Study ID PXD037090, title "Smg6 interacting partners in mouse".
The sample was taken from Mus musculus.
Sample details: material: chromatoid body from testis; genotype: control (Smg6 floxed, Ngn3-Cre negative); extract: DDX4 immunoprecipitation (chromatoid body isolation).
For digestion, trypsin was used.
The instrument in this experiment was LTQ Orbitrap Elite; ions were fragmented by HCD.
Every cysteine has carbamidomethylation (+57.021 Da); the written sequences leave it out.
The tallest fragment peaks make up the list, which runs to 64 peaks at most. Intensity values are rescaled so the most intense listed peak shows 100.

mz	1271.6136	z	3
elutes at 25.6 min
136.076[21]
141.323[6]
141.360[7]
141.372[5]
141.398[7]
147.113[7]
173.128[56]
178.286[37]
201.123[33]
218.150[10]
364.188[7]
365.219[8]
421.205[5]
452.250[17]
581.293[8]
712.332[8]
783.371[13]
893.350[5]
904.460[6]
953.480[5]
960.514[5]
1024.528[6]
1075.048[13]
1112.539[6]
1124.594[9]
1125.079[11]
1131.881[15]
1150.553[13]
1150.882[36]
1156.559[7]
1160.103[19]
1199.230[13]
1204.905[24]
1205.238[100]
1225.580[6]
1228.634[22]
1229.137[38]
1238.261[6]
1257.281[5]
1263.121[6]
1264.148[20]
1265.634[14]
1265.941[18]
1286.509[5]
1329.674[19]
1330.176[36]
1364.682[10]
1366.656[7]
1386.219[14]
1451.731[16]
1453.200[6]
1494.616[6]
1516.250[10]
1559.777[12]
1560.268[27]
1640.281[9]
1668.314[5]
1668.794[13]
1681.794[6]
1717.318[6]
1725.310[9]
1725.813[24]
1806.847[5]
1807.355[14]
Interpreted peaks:
147.113 y1+ +K
218.150 y2+ +A
365.219 y3+ +F
452.250 y4+ +S
581.293 y5+ +E
712.332 y6+ +M
783.371 y7+ +A
953.480 y9+ +AV
1364.682 y13+
960.514 y18++
1024.528 y19++ +Q
1075.048 y20++ +T
1124.594 y21++ +V
1160.103 y22++ +A
1228.634 y23++ +H
1264.148 y24++ +A
1329.674 y25++ +M
1386.219 y26++ +L
1451.731 y27++ +M
1516.250 y28++ +E
1559.777 y29++ +S
1668.314 y31++ +GC
1725.310 y33++ +GG
1150.553 y33+++
1806.847 y34++ +Y
1204.905 y34+++
201.123 b2+ +TV
364.188 b3+ +Y
421.205 b4+ +G
1286.509 b12+
1494.616 b14+ +AH
893.350 b9-H2O+
173.128 a2+
1265.634 precursor-H2O+++
1265.941 precursor-NH3+++
136.076 Y immonium
1150.882 y33+++ 13C
1205.238 y34+++ 13C
1229.137 y23++ 13C
1330.176 y25++ 13C
1560.268 y29++ 13C
1725.813 y33++ 13C
1807.355 y34++ 13C
Candidate: TVYGGGCSEMLMAHAVTQLANRTPGKEAVAMESFAK - 0.99
Mods: only the fixed ones | Molecular formula: C162H262N46O52S4 | Explained intensity: 80% | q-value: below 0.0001 | Species: Mus musculus | Precursor neutral mass: 3811.819 Da | Order not fixed by the main ion series: T1-V2, G6-C7, L19-T23, P24-E27, A28-V29